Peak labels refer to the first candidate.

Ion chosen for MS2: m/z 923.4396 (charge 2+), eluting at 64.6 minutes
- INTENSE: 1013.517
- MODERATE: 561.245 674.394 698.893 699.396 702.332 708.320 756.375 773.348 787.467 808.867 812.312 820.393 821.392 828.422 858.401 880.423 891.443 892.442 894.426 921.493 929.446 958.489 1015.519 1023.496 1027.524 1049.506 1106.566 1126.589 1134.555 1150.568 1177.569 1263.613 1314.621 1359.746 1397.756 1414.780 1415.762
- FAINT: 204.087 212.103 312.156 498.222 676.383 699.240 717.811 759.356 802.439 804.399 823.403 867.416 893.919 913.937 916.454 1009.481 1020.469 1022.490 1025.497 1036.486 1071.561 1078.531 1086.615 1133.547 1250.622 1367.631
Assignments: y4 561.245 | y5 +F 708.320 | y6 +L 821.392 | y8 +LD 1049.506 | y9 +Q 1177.569 | y10 +H 1314.621 | b12++ 756.375 | y13-NH3++ 820.393 | b7-H2O 892.442
Sequences that fit:
* [+42.0106]-M[+15.9949]QLTHQLDLFPEC[+57.0215]R, 0.99
Mods: acetylation on the N-terminus, oxidation on M1 and carbamidomethylation on C13; Share of listed intensity explained: 17%; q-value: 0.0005; Species: Homo sapiens; Measured neutral mass: 1844.865 Da; Stretches of unproven order: M1-T4, L7-D8, P11-E12, C13-R14

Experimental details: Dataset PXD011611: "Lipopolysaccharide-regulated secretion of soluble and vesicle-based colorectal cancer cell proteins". The sample is from Homo sapiens. Conditioned medium collected after 18 h ± LPS, concentrated, ultracentrifuged into EV pellet and soluble fraction; SDS-PAGE, lanes cut in 3 slices, in-gel trypsin digestion; nanoLC C18 60 min gradient, Q Exactive top-10 HCD DDA. Sample conditions: health: colorectal cancer. The proteins underwent trypsin digestion. Precursors were fragmented using HCD; instrument: Q Exactive.